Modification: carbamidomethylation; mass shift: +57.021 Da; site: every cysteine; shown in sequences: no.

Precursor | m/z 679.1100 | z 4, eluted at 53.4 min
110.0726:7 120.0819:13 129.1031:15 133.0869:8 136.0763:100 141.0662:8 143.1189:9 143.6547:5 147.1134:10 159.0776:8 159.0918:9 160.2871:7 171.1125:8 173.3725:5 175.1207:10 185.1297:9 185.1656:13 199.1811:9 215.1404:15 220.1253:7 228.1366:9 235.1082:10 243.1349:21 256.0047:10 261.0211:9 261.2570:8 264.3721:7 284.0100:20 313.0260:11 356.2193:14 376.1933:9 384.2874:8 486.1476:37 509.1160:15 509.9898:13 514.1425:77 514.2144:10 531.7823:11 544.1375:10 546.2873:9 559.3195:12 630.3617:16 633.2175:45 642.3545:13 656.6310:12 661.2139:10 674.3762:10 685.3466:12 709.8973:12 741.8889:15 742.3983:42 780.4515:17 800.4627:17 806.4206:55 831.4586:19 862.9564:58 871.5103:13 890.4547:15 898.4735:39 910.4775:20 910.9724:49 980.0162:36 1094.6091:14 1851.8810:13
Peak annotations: 129.1031 -> y1-H2O; 136.0763 -> Y immonium; 141.0662 -> b2-H2O; 147.1134 -> y1; 159.0776 -> b2; 356.2193 -> int. LLE; 642.3545 -> b6; 685.3466 -> y11^2; 709.8973 -> y12-CH4SO^2; 741.8889 -> y12^2; 806.4206 -> y13^2; 862.9564 -> y14^2; 898.4735 -> y15^2; 980.0162 -> y16^2; 1094.6091 -> y9
Matches:
1) GTQLLEIYALEIQM[Oxidation]YTAQKNNKK | fairly confident
Mods: oxidation on M14
Chemical formula: C120H197N31O38S
Calculated monoisotopic mass: 2712.4157 Da
Protein: COP9 signalosome complex subunit 2 (COPS2, P61201)
Location: 191-213
Organism: Homo sapiens
Neutral mass: 2712.411 Da
Residues the ladder does not order: G1-T2, Q3-E6, Q13-M14, Y15-K22

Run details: The sample material stems from Homo sapiens. Proteins were digested with trypsin. The data were collected using HCD fragmentation.